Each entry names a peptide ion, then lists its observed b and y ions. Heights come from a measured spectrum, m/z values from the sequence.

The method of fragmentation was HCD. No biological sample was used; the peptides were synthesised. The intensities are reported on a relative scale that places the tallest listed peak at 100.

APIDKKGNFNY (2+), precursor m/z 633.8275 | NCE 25
(169.097;27) b2+
(182.081;3) y1+
(282.181;11) b3+
(296.124;13) y2+
(397.208;19) b4+
(443.193;4) y3+
(486.269;9) b9++
(493.241;3) y8++
(525.303;6) b5+
(543.291;58) b10++
(549.783;12) y9++
(598.309;100) y10++
(614.257;2) y5+
(653.398;6) b6+
(710.420;3) b7+
(742.352;9) y6+
(824.462;4) b8+
(870.447;18) y7+
(971.531;11) b9+
(985.474;31) y8+
(1098.558;26) y9+

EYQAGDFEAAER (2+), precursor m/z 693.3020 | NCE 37
(175.119;66) y1+
(293.113;10) b2+
(304.162;15) y2+
(375.199;22) y3+
(419.190;3) y7++
(421.172;15) b3+
(446.236;84) y4+
(492.209;4) b4+
(575.278;37) y5+
(722.347;100) y6+
(837.374;22) y7+
(894.395;96) y8+
(965.432;97) y9+
(1093.491;15) y10+

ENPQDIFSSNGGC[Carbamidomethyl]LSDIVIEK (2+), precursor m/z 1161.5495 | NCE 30
(147.113;6) y1+
(244.093;6) b2+
(276.155;16) y2+
(341.146;100) b3+
(389.239;31) y3+
(488.308;33) y4+
(584.231;7) b5+
(601.392;12) y5+
(697.315;16) b6+
(803.451;20) y7+
(844.384;7) b7+
(916.535;4) y8+
(1040.007;40) y19++
(1133.587;7) y10+
(1190.609;24) y11+
(1304.651;17) y12+
(1391.683;21) y13+
(1478.716;44) y14+
(1625.784;29) y15+
(1738.868;5) y16+

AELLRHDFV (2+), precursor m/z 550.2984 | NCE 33
(118.086;6) y1+
(201.087;76) b2+
(265.155;23) y2+
(314.171;22) b3+
(360.711;6) b6++
(393.716;3) y6++
(418.225;100) b7++
(450.259;15) y7++
(491.759;27) b8++
(514.780;12) y8++
(517.241;9) y4+
(583.356;28) b5+
(673.342;31) y5+
(720.415;14) b6+
(786.426;55) y6+
(835.442;64) b7+
(899.510;69) y7+
(982.510;7) b8+
(1028.552;9) y8+

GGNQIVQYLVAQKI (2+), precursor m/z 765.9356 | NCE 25
(115.050;3) b2+
(229.093;13) b3+
(260.197;57) y2+
(357.152;42) b4+
(388.255;17) y3+
(459.293;92) y4+
(470.236;39) b5+
(558.361;43) y5+
(569.304;22) b6+
(651.893;5) y11++
(671.445;20) y6+
(697.363;11) b7+
(700.388;2) b13++
(708.914;2) y12++
(834.508;30) y7+
(860.426;12) b8+
(962.567;47) y8+
(973.510;19) b9+
(1061.635;100) y9+
(1072.579;27) b10+
(1143.616;9) b11+
(1174.719;28) y10+
(1271.674;8) b12+
(1302.778;3) y11+

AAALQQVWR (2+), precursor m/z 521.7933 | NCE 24
(143.081;28) b2+
(175.119;13) y1+
(214.119;58) b3+
(327.203;22) b4+
(358.696;19) y5++
(361.198;38) y2+
(415.238;20) y6++
(450.756;24) y7++
(455.261;9) b5+
(460.267;24) y3+
(486.275;9) y8++
(583.320;7) b6+
(588.325;62) y4+
(682.388;8) b7+
(716.384;100) y5+
(829.468;37) y6+
(868.468;2) b8+
(900.505;33) y7+
(971.542;2) y8+

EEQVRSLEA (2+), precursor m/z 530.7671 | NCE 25
(219.098;52) y2+
(259.092;38) b2+
(332.182;5) y3+
(365.180;5) b6++
(387.151;22) b3+
(401.725;19) y7++
(419.214;7) y4+
(421.722;10) b7++
(466.246;3) y8++
(575.315;100) y5+
(642.321;16) b5+
(674.383;66) y6+
(729.353;12) b6+
(802.442;95) y7+
(842.437;76) b7+
(931.484;3) y8+
(971.479;17) b8+

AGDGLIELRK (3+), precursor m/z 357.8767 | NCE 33
(129.066;18) b2+
(147.113;11) y1+
(244.093;3) b3+
(301.114;3) b4+
(303.214;8) y2+
(329.716;12) y5++
(386.258;3) y6++
(414.198;1) b5+
(414.769;7) y7++
(416.298;55) y3+
(472.282;3) y8++
(500.793;2) y9++
(545.341;99) y4+
(658.425;100) y5+
(771.509;6) y6+
(828.530;12) y7+

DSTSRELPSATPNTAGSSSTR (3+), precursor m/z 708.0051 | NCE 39
(175.119;26) y1+
(203.066;4) b2+
(276.167;3) y2+
(363.199;9) y3+
(443.717;2) b8++
(450.231;13) y4+
(489.236;8) y10++
(537.263;15) y5+
(547.247;11) b5+
(594.284;93) y6+
(665.321;51) y7+
(676.290;38) b6+
(766.369;56) y8+
(789.374;54) b7+
(880.412;53) y9+
(973.458;23) b9+
(974.448;3) b20++
(977.465;100) y10+
(1044.496;27) b10+
(1078.512;3) y11+
(1145.543;21) b11+

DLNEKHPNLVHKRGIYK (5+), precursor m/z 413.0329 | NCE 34
(147.113;97) y1+
(229.118;20) b2+
(301.184;15) y7+++
(310.176;34) y2+
(318.695;4) y5++
(343.161;4) b3+
(382.742;22) y6++
(409.916;4) y10+++
(442.266;99) y11+++
(451.272;83) y7++
(474.730;17) b8++
(480.282;8) y4+
(487.953;31) y12+++
(500.806;38) y8++
(530.651;15) y13+++
(557.348;38) y9++
(573.665;8) y14+++
(611.680;6) y15+++
(614.370;43) y10++
(636.383;21) y5+
(662.896;100) y11++
(731.425;21) y12++
(764.478;23) y6+
(795.473;8) y13++
(901.537;25) y7+
(1000.605;7) y8+

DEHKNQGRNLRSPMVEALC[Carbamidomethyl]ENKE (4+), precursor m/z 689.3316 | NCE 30
(148.060;24) y1+
(245.077;7) b2+
(276.155;36) y2+
(340.139;7) y5++
(382.136;16) b3+
(390.198;16) y3+
(450.232;4) b11+++
(510.231;4) b4+
(519.241;7) y4+
(555.274;9) b14+++
(588.297;20) b15+++
(597.291;4) y15+++
(631.311;56) b16+++
(649.324;11) y16+++
(654.990;100) b17+++
(679.272;24) y5+
(692.685;24) b18+++
(746.029;11) b19+++
(749.032;11) y19+++
(789.043;11) b20+++
(791.730;29) y20+++
(827.057;13) b21+++
(832.408;18) b14++
(837.417;16) y21+++
(838.411;7) y14++
(881.942;16) b15++
(946.463;38) b16++
(973.483;9) y16++
(981.982;69) b17++
(1038.524;42) b18++

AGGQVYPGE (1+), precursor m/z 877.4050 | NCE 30
(129.066;5) b2+
(148.060;3) y1+
(186.087;17) b3+
(205.082;4) y2+
(302.135;100) y3+
(314.146;62) b4+
(413.214;80) b5+
(465.198;66) y4+
(576.278;46) b6+
(673.330;4) b7+